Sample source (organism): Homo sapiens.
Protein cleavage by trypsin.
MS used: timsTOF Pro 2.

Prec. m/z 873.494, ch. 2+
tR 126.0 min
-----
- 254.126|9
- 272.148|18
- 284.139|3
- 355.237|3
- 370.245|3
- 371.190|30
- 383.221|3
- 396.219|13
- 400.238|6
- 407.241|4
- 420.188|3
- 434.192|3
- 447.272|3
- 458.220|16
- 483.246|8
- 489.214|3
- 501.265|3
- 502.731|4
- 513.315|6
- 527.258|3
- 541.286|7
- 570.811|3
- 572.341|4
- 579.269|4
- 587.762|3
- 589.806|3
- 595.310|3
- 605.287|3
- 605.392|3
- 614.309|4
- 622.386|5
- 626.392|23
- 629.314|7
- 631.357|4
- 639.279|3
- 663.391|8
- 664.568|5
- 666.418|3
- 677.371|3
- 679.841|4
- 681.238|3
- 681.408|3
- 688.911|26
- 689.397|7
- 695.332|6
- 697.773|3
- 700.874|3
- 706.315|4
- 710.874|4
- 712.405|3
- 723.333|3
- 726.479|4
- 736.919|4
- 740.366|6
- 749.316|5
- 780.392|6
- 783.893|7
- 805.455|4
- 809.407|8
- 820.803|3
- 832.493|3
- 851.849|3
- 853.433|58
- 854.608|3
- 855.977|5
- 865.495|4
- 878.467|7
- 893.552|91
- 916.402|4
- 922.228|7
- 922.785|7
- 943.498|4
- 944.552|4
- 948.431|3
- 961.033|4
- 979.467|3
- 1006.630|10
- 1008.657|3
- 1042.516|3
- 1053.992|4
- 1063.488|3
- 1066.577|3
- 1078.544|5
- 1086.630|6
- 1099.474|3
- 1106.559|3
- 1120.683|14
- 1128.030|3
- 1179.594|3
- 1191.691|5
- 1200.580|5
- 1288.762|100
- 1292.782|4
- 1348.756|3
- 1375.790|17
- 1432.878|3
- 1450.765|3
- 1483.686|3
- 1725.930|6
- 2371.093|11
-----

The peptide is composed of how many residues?
Peptide length = 17 residues.

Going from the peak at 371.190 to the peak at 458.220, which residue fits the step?
Observed 87.030, residue mass 87.032, matched to serine (S).

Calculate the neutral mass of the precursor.
M = (m/z − 1.00728) × 2 = 1744.973 Da.

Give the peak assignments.
513.315,y4+
626.392,y5+
893.552,y8+
447.272,y8++
1006.630,y9+
1120.683,y10+
1191.691,y11+
1288.762,y12+
1375.790,y13+
371.190,b4+
458.220,b5+
853.433,b9+
723.333,b8-NH3+
396.219,int. PANL
622.386,int. PAVLLQ

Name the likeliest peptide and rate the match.
1) [Acetyl]-ASAVSPANLPAVLLQPR - 99%

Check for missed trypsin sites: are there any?
None.